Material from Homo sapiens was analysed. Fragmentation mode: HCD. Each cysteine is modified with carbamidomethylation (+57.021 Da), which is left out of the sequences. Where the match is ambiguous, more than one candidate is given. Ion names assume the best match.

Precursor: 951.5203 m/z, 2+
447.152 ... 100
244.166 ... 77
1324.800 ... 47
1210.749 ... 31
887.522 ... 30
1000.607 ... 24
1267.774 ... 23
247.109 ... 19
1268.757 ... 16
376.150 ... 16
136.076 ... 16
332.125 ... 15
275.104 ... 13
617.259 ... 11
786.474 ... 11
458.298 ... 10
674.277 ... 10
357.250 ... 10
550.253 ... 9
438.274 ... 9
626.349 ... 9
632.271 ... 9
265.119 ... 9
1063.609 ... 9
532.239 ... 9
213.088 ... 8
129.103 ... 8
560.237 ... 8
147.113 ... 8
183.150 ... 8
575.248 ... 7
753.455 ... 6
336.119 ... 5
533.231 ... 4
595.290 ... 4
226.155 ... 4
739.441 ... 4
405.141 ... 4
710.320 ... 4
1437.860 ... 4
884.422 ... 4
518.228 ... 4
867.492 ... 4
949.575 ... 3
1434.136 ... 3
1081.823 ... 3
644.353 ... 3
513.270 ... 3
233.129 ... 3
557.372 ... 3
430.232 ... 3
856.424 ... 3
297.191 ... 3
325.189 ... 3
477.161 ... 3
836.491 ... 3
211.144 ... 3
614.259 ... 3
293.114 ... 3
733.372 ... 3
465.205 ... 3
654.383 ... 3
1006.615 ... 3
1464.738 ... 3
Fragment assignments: 447.152 (b4-H2O) | 244.166 (y2) | 1324.800 (y13) | 1210.749 (y11) | 887.522 (y8) | 1000.607 (y9) | 1267.774 (y12) | 136.076 (imm. Y) | 332.125 (b3-H2O) | 275.104 (b2-H2O) | 617.259 (b6-H2O) | 786.474 (y7) | 458.298 (y4) | 674.277 (b7-H2O) | 357.250 (y3) | 265.119 (a2) | 129.103 (y1-H2O) | 560.237 (b5-H2O) | 147.113 (y1) | 183.150 (int PI-CO) | 336.119 (int YGD) | 226.155 (y2-H2O) | 1437.860 (y14) | 884.422 (b9-H2O) | 557.372 (y5) | 430.232 (int TTQV) | 325.189 (int LGGP) | 211.144 (int PI) | 293.114 (b2) | 654.383 (y13-NH3^2)
Sequences that fit:
1) (ac)-SYGDLGGPIITTQVTIPK: 99%
Modified residues: acetylation on the N-terminus; Formula: C86H140N20O28; Calculated monoisotopic mass: 1901.0146 Da; Share of listed intensity explained: 72%; Backbone bonds with an ion: 13 of 17; Taxon: Homo sapiens; Measured neutral mass: 1901.026 Da; Residues whose order the peaks leave open: S1-Y2, G3-D4, P8-I9, T12-Q13